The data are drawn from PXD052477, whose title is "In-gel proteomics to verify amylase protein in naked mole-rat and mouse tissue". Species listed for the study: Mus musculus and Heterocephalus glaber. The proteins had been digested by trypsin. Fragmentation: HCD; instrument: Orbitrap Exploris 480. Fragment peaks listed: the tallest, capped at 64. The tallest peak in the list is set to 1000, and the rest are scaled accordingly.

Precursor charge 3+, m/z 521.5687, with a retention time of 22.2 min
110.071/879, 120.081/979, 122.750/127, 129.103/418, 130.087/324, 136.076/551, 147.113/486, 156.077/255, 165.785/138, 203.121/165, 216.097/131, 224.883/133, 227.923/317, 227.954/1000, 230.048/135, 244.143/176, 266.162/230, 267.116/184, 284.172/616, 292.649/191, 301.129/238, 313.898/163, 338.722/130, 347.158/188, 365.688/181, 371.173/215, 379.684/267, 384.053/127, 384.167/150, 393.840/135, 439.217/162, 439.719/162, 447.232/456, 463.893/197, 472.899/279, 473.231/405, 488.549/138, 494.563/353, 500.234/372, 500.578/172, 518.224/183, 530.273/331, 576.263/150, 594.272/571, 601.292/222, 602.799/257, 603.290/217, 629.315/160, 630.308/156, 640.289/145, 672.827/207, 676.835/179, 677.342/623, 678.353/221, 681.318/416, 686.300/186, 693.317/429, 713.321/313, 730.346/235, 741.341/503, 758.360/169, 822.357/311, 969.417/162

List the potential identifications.
M[Oxidation]FRQNEFM[Oxidation]YHK - 99%

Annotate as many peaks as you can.
147.11 y1, 284.17 y2, 447.23 y3, 594.27 y4, 741.34 y5, 371.17 y5(2+), 693.32 b5, 347.16 b5(2+), 822.36 b6, 969.42 b7, 129.10 y1-H2O, 130.09 y1-NH3, 266.16 y2-H2O, 530.27 y4-CH4SO, 576.26 y4-H2O, 677.34 y5-CH4SO, 629.32 b5-CH4SO, 758.36 b6-CH4SO, 267.12 a2, 500.23 precursor-CH4SO(3+), 110.07 imm(H), 120.08 imm(F), 136.08 imm(Y)

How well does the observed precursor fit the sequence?
A theoretical m/z of 521.5675 puts the error at +2.3 ppm.

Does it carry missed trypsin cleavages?
Total missed: 1 (after R3).